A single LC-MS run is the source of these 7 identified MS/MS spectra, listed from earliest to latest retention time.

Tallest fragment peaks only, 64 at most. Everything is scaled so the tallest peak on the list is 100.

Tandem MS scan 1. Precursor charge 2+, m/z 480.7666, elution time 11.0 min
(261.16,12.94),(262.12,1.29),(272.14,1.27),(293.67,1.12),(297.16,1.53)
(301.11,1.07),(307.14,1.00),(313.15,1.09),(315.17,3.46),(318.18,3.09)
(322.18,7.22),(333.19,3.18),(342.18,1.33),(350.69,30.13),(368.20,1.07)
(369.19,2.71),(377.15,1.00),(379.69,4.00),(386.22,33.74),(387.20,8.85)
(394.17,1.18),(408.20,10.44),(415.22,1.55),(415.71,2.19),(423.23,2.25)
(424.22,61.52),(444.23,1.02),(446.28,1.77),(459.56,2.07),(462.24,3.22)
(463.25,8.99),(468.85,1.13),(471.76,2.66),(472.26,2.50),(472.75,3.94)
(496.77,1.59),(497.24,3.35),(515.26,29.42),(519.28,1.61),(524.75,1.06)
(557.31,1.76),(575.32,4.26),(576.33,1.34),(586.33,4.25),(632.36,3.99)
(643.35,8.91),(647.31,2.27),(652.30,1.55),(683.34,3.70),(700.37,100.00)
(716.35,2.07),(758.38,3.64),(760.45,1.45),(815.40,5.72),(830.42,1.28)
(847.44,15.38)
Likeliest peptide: LFGKEPNR - firm, 99%
PTMs: none
Ion assignments:
(261.16,12.94) "b2",(262.12,1.29) "?",(272.14,1.27) "y2-NH3",(293.67,1.12) "?",(297.16,1.53) "internal-GKE-H2O"
(301.11,1.07) "?",(307.14,1.00) "?",(313.15,1.09) "?",(315.17,3.46) "internal-GKE",(318.18,3.09) "b3"
(322.18,7.22) "y5²⁺",(333.19,3.18) "internal-FGK",(342.18,1.33) "y6-NH3²⁺",(350.69,30.13) "y6²⁺",(368.20,1.07) "?"
(369.19,2.71) "y3-NH3",(377.15,1.00) "?",(379.69,4.00) "?",(386.22,33.74) "y3",(387.20,8.85) "?"
(394.17,1.18) "?",(408.20,10.44) "?",(415.22,1.55) "y7-H2O²⁺",(415.71,2.19) "y7-NH3²⁺",(423.23,2.25) "?"
(424.22,61.52) "y7²⁺",(444.23,1.02) "?",(446.28,1.77) "b4",(459.56,2.07) "?",(462.24,3.22) "internal-FGKE"
(463.25,8.99) "?",(468.85,1.13) "?",(471.76,2.66) "p-H2O²⁺",(472.26,2.50) "p-NH3²⁺",(472.75,3.94) "?"
(496.77,1.59) "?",(497.24,3.35) "y4-H2O",(515.26,29.42) "y4",(519.28,1.61) "?",(524.75,1.06) "?"
(557.31,1.76) "b5-H2O",(575.32,4.26) "b5",(576.33,1.34) "?",(586.33,4.25) "?",(632.36,3.99) "?"
(643.35,8.91) "y5",(647.31,2.27) "?",(652.30,1.55) "?",(683.34,3.70) "y6-NH3",(700.37,100.00) "y6"
(716.35,2.07) "?",(758.38,3.64) "?",(760.45,1.45) "?",(815.40,5.72) "?",(830.42,1.28) "y7-NH3"
(847.44,15.38) "y7"

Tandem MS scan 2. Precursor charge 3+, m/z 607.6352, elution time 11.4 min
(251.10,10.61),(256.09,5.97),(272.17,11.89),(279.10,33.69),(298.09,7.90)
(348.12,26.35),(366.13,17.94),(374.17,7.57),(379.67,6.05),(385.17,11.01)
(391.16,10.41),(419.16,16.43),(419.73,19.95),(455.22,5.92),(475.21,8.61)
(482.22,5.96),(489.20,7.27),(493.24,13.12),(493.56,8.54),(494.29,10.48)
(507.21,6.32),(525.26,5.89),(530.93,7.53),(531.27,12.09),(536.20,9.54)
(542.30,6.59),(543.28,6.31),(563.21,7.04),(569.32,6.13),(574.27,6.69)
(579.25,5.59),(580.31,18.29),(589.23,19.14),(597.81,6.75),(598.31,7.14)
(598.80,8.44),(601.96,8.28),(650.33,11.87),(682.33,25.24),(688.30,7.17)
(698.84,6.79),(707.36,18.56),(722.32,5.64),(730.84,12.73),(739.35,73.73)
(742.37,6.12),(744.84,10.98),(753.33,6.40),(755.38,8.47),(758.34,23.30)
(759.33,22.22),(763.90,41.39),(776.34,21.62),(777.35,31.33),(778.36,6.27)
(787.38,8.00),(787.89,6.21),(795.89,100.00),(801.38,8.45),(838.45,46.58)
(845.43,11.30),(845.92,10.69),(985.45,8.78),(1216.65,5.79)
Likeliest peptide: MVINM[+15.9949]GPSHPATHGTVR - good, 90%
PTMs: oxidation on M5
Ion assignments:
(251.10,10.61) "?",(256.09,5.97) "?",(272.17,11.89) "?",(279.10,33.69) "?",(298.09,7.90) "?"
(348.12,26.35) "?",(366.13,17.94) "?",(374.17,7.57) "?",(379.67,6.05) "?",(385.17,11.01) "?"
(391.16,10.41) "?",(419.16,16.43) "?",(419.73,19.95) "y8²⁺",(455.22,5.92) "?",(475.21,8.61) "?"
(482.22,5.96) "?",(489.20,7.27) "?",(493.24,13.12) "y14³⁺",(493.56,8.54) "?",(494.29,10.48) "?"
(507.21,6.32) "?",(525.26,5.89) "?",(530.93,7.53) "y15³⁺",(531.27,12.09) "y15³⁺+i",(536.20,9.54) "?"
(542.30,6.59) "?",(543.28,6.31) "?",(563.21,7.04) "?",(569.32,6.13) "y5",(574.27,6.69) "?"
(579.25,5.59) "?",(580.31,18.29) "y11²⁺",(589.23,19.14) "?",(597.81,6.75) "?",(598.31,7.14) "?"
(598.80,8.44) "?",(601.96,8.28) "p-NH3³⁺",(650.33,11.87) "y13-CH4SO²⁺",(682.33,25.24) "y13²⁺",(688.30,7.17) "?"
(698.84,6.79) "?",(707.36,18.56) "?",(722.32,5.64) "?",(730.84,12.73) "y14-NH3²⁺",(739.35,73.73) "y14²⁺"
(742.37,6.12) "?",(744.84,10.98) "?",(753.33,6.40) "?",(755.38,8.47) "?",(758.34,23.30) "?"
(759.33,22.22) "?",(763.90,41.39) "y15-CH4SO²⁺",(776.34,21.62) "?",(777.35,31.33) "?",(778.36,6.27) "?"
(787.38,8.00) "y15-NH3²⁺",(787.89,6.21) "?",(795.89,100.00) "y15²⁺",(801.38,8.45) "?",(838.45,46.58) "y8"
(845.43,11.30) "y16²⁺",(845.92,10.69) "?",(985.45,8.78) "?",(1216.65,5.79) "?"

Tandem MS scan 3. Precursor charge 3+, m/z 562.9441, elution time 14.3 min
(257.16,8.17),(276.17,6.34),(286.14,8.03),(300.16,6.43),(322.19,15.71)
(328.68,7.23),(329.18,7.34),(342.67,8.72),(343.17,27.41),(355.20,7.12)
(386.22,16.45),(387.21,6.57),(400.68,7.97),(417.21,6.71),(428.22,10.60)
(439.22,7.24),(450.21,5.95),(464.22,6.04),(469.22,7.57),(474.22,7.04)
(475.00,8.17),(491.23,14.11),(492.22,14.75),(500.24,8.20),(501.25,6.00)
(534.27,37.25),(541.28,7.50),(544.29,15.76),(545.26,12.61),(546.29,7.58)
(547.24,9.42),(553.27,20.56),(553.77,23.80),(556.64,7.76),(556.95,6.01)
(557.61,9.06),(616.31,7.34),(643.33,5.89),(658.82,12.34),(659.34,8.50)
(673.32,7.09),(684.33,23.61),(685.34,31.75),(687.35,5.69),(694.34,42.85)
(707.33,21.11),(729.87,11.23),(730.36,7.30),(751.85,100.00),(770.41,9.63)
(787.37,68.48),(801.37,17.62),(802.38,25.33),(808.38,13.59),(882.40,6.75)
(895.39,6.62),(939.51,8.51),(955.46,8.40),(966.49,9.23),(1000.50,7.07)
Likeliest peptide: LADAC[+57.0215]RPANDSELVR - good, 90%
PTMs: carbamidomethylation on C5
Ion assignments:
(257.16,8.17) "y2-NH3",(276.17,6.34) "?",(286.14,8.03) "?",(300.16,6.43) "b3",(322.19,15.71) "?"
(328.68,7.23) "?",(329.18,7.34) "?",(342.67,8.72) "?",(343.17,27.41) "?",(355.20,7.12) "?"
(386.22,16.45) "?",(387.21,6.57) "?",(400.68,7.97) "?",(417.21,6.71) "?",(428.22,10.60) "?"
(439.22,7.24) "?",(450.21,5.95) "?",(464.22,6.04) "?",(469.22,7.57) "?",(474.22,7.04) "?"
(475.00,8.17) "?",(491.23,14.11) "?",(492.22,14.75) "?",(500.24,8.20) "?",(501.25,6.00) "?"
(534.27,37.25) "?",(541.28,7.50) "?",(544.29,15.76) "?",(545.26,12.61) "?",(546.29,7.58) "?"
(547.24,9.42) "?",(553.27,20.56) "?",(553.77,23.80) "?",(556.64,7.76) "?",(556.95,6.01) "?"
(557.61,9.06) "?",(616.31,7.34) "?",(643.33,5.89) "?",(658.82,12.34) "y11²⁺",(659.34,8.50) "?"
(673.32,7.09) "?",(684.33,23.61) "?",(685.34,31.75) "y12-H2O²⁺",(687.35,5.69) "?",(694.34,42.85) "y12²⁺"
(707.33,21.11) "b13²⁺",(729.87,11.23) "?",(730.36,7.30) "?",(751.85,100.00) "y13²⁺",(770.41,9.63) "?"
(787.37,68.48) "y14²⁺",(801.37,17.62) "?",(802.38,25.33) "?",(808.38,13.59) "?",(882.40,6.75) "?"
(895.39,6.62) "?",(939.51,8.51) "?",(955.46,8.40) "?",(966.49,9.23) "?",(1000.50,7.07) "y9"

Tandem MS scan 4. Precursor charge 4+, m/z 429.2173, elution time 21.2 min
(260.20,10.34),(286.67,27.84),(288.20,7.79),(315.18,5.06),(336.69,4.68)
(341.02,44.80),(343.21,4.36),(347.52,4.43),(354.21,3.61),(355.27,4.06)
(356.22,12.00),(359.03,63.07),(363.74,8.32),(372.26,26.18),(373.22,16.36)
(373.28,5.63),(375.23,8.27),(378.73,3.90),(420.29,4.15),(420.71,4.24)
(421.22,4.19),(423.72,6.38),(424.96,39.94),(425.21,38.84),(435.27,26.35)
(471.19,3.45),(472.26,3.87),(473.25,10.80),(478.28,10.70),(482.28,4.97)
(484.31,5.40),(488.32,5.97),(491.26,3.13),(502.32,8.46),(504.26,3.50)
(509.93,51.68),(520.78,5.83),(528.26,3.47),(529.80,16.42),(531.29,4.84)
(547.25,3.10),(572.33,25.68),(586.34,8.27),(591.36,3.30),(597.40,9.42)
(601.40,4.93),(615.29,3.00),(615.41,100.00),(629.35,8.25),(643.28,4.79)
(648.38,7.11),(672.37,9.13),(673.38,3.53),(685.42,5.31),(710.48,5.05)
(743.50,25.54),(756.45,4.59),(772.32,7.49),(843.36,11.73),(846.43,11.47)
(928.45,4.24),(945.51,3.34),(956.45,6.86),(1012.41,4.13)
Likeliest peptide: WGGRENEEAIHFLR - good, 90%
PTMs: none
Ion assignments:
(260.20,10.34) "?",(286.67,27.84) "y4²⁺",(288.20,7.79) "y2",(315.18,5.06) "?",(336.69,4.68) "?"
(341.02,44.80) "?",(343.21,4.36) "y5²⁺",(347.52,4.43) "?",(354.21,3.61) "?",(355.27,4.06) "?"
(356.22,12.00) "?",(359.03,63.07) "?",(363.74,8.32) "?",(372.26,26.18) "?",(373.22,16.36) "?"
(373.28,5.63) "?",(375.23,8.27) "?",(378.73,3.90) "y6²⁺",(420.29,4.15) "?",(420.71,4.24) "?"
(421.22,4.19) "?",(423.72,6.38) "?",(424.96,39.94) "p-NH3⁴⁺",(425.21,38.84) "p-NH3⁴⁺+i",(435.27,26.35) "y3"
(471.19,3.45) "b8-NH3²⁺",(472.26,3.87) "?",(473.25,10.80) "?",(478.28,10.70) "?",(482.28,4.97) "?"
(484.31,5.40) "?",(488.32,5.97) "?",(491.26,3.13) "?",(502.32,8.46) "?",(504.26,3.50) "?"
(509.93,51.68) "y13³⁺",(520.78,5.83) "?",(528.26,3.47) "?",(529.80,16.42) "?",(531.29,4.84) "?"
(547.25,3.10) "?",(572.33,25.68) "y4",(586.34,8.27) "?",(591.36,3.30) "?",(597.40,9.42) "?"
(601.40,4.93) "?",(615.29,3.00) "?",(615.41,100.00) "?",(629.35,8.25) "?",(643.28,4.79) "?"
(648.38,7.11) "?",(672.37,9.13) "?",(673.38,3.53) "?",(685.42,5.31) "y5",(710.48,5.05) "?"
(743.50,25.54) "?",(756.45,4.59) "y6",(772.32,7.49) "?",(843.36,11.73) "?",(846.43,11.47) "?"
(928.45,4.24) "?",(945.51,3.34) "?",(956.45,6.86) "?",(1012.41,4.13) "b9-NH3"

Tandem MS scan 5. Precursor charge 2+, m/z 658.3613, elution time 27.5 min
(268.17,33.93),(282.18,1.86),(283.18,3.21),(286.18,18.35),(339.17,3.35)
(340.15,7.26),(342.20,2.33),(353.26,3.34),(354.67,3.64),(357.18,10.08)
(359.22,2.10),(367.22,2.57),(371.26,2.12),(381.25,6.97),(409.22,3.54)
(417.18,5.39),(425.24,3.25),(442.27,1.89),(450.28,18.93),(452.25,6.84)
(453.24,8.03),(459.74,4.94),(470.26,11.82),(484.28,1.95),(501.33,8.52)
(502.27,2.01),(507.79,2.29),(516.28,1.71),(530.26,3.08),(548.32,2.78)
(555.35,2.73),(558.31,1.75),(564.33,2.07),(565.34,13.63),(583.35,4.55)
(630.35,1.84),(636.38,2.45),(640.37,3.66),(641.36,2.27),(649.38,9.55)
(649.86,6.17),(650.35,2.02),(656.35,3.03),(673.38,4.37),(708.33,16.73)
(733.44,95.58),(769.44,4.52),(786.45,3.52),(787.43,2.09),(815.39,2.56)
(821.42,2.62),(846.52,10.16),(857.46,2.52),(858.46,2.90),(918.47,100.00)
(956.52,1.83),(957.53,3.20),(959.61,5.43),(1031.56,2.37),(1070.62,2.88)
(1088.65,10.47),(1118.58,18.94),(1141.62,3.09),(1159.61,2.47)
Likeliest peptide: MGLDILGDAVRR - good, 90%
PTMs: none
Ion assignments:
(268.17,33.93) "?",(282.18,1.86) "?",(283.18,3.21) "?",(286.18,18.35) "?",(339.17,3.35) "?"
(340.15,7.26) "?",(342.20,2.33) "?",(353.26,3.34) "?",(354.67,3.64) "?",(357.18,10.08) "?"
(359.22,2.10) "?",(367.22,2.57) "?",(371.26,2.12) "?",(381.25,6.97) "?",(409.22,3.54) "?"
(417.18,5.39) "b4",(425.24,3.25) "?",(442.27,1.89) "?",(450.28,18.93) "y8²⁺",(452.25,6.84) "?"
(453.24,8.03) "?",(459.74,4.94) "?",(470.26,11.82) "?",(484.28,1.95) "?",(501.33,8.52) "y4"
(502.27,2.01) "a5",(507.79,2.29) "y9²⁺",(516.28,1.71) "?",(530.26,3.08) "b5",(548.32,2.78) "?"
(555.35,2.73) "?",(558.31,1.75) "?",(564.33,2.07) "y10²⁺",(565.34,13.63) "?",(583.35,4.55) "?"
(630.35,1.84) "?",(636.38,2.45) "?",(640.37,3.66) "?",(641.36,2.27) "?",(649.38,9.55) "?"
(649.86,6.17) "?",(650.35,2.02) "?",(656.35,3.03) "y6-NH3",(673.38,4.37) "y6",(708.33,16.73) "?"
(733.44,95.58) "?",(769.44,4.52) "y7-NH3",(786.45,3.52) "y7",(787.43,2.09) "?",(815.39,2.56) "b8"
(821.42,2.62) "?",(846.52,10.16) "?",(857.46,2.52) "?",(858.46,2.90) "?",(918.47,100.00) "?"
(956.52,1.83) "?",(957.53,3.20) "?",(959.61,5.43) "?",(1031.56,2.37) "?",(1070.62,2.88) "?"
(1088.65,10.47) "?",(1118.58,18.94) "?",(1141.62,3.09) "b11",(1159.61,2.47) "?"
Another precursor seems to contribute: QVELLPAPPPVR/2 at m/z 658.39, with 357.18 [b3], 470.26 [b4], 565.34 [y5], 583.35 [b5], 636.38 [y6], 733.44 [y7], 846.52 [y8], 959.61 [y9], 1088.65 [y10]

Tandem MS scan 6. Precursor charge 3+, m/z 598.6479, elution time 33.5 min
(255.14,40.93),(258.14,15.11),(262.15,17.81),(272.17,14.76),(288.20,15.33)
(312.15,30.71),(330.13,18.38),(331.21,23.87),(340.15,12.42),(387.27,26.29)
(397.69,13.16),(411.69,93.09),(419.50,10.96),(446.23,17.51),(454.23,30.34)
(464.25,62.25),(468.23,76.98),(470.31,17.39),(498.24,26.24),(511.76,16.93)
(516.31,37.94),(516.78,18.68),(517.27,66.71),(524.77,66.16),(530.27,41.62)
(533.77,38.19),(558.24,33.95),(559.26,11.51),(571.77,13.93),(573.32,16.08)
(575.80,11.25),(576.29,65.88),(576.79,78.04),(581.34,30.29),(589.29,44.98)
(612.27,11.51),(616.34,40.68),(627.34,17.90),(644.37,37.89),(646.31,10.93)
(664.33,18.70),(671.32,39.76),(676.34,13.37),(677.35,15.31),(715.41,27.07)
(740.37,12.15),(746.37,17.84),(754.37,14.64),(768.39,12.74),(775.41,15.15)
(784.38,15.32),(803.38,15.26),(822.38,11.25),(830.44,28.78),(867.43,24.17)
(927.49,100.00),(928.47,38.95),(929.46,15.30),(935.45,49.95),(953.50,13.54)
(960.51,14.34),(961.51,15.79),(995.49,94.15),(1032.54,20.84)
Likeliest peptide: AEEVEIPVPDVVADVGR - firm, 99%
PTMs: none
Ion assignments:
(255.14,40.93) "?",(258.14,15.11) "?",(262.15,17.81) "?",(272.17,14.76) "?",(288.20,15.33) "?"
(312.15,30.71) "internal-VPD",(330.13,18.38) "b3",(331.21,23.87) "y3",(340.15,12.42) "?",(387.27,26.29) "?"
(397.69,13.16) "?",(411.69,93.09) "?",(419.50,10.96) "?",(446.23,17.51) "y4",(454.23,30.34) "?"
(464.25,62.25) "y9²⁺",(468.23,76.98) "?",(470.31,17.39) "?",(498.24,26.24) "?",(511.76,16.93) "?"
(516.31,37.94) "?",(516.78,18.68) "?",(517.27,66.71) "y5",(524.77,66.16) "?",(530.27,41.62) "?"
(533.77,38.19) "?",(558.24,33.95) "b5",(559.26,11.51) "?",(571.77,13.93) "?",(573.32,16.08) "?"
(575.80,11.25) "?",(576.29,65.88) "?",(576.79,78.04) "?",(581.34,30.29) "?",(589.29,44.98) "?"
(612.27,11.51) "?",(616.34,40.68) "y6",(627.34,17.90) "?",(644.37,37.89) "?",(646.31,10.93) "?"
(664.33,18.70) "?",(671.32,39.76) "b6",(676.34,13.37) "?",(677.35,15.31) "?",(715.41,27.07) "y7"
(740.37,12.15) "?",(746.37,17.84) "?",(754.37,14.64) "?",(768.39,12.74) "b7",(775.41,15.15) "?"
(784.38,15.32) "?",(803.38,15.26) "?",(822.38,11.25) "?",(830.44,28.78) "y8",(867.43,24.17) "b8"
(927.49,100.00) "y9",(928.47,38.95) "?",(929.46,15.30) "?",(935.45,49.95) "?",(953.50,13.54) "?"
(960.51,14.34) "?",(961.51,15.79) "?",(995.49,94.15) "?",(1032.54,20.84) "?"
Another precursor seems to contribute: LSEMALLASVVHTYQK/3 at m/z 597.32, with 676.34 [y5], 775.41 [y6], 961.51 [y8], 1032.54 [y9]

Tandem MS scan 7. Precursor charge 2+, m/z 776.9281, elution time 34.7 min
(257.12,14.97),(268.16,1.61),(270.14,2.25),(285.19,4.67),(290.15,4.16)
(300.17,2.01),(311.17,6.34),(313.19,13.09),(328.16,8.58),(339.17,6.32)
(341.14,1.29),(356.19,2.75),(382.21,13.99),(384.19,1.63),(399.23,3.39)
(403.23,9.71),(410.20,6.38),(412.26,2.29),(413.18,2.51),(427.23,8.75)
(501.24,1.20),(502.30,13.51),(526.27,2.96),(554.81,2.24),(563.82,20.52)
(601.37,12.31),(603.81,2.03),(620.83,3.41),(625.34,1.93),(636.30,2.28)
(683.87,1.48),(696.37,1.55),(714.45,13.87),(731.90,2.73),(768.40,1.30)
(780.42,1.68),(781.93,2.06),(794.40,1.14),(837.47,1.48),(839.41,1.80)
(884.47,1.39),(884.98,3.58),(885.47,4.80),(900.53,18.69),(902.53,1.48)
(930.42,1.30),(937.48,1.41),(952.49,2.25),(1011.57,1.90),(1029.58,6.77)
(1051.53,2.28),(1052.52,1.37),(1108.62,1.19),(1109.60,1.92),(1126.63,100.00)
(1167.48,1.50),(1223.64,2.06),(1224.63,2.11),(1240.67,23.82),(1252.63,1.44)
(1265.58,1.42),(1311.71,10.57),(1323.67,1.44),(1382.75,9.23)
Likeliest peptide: AVAANPEWLVVLDR - firm, 99%
PTMs: none
Ion assignments:
(257.12,14.97) "internal-AAN",(268.16,1.61) "?",(270.14,2.25) "?",(285.19,4.67) "a4",(290.15,4.16) "y2"
(300.17,2.01) "?",(311.17,6.34) "?",(313.19,13.09) "b4",(328.16,8.58) "?",(339.17,6.32) "?"
(341.14,1.29) "internal-NPE",(356.19,2.75) "internal-VAAN",(382.21,13.99) "?",(384.19,1.63) "?",(399.23,3.39) "a5"
(403.23,9.71) "y3",(410.20,6.38) "b5-NH3",(412.26,2.29) "?",(413.18,2.51) "internal-PEW",(427.23,8.75) "b5"
(501.24,1.20) "?",(502.30,13.51) "y4",(526.27,2.96) "internal-PEWL",(554.81,2.24) "y9-H2O²⁺",(563.82,20.52) "y9²⁺"
(601.37,12.31) "y5",(603.81,2.03) "?",(620.83,3.41) "y10²⁺",(625.34,1.93) "internal-PEWLV",(636.30,2.28) "b7-NH3"
(683.87,1.48) "?",(696.37,1.55) "?",(714.45,13.87) "y6",(731.90,2.73) "?",(768.40,1.30) "?"
(780.42,1.68) "?",(781.93,2.06) "?",(794.40,1.14) "?",(837.47,1.48) "?",(839.41,1.80) "b8"
(884.47,1.39) "?",(884.98,3.58) "?",(885.47,4.80) "?",(900.53,18.69) "y7",(902.53,1.48) "?"
(930.42,1.30) "?",(937.48,1.41) "?",(952.49,2.25) "b9",(1011.57,1.90) "y8-H2O",(1029.58,6.77) "y8"
(1051.53,2.28) "?",(1052.52,1.37) "?",(1108.62,1.19) "y9-H2O",(1109.60,1.92) "y9-NH3",(1126.63,100.00) "y9"
(1167.48,1.50) "?",(1223.64,2.06) "y10-NH3",(1224.63,2.11) "y10-NH3+i",(1240.67,23.82) "y10",(1252.63,1.44) "?"
(1265.58,1.42) "?",(1311.71,10.57) "y11",(1323.67,1.44) "?",(1382.75,9.23) "y12"

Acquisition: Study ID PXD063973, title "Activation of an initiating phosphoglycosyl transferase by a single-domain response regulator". Organism of origin: Myxococcus xanthus DK 1622. Sample details: strain: DK1622 background; material: cells. For digestion, trypsin was used. Recorded with HCD fragmentation (instrument: Orbitrap Exploris 480).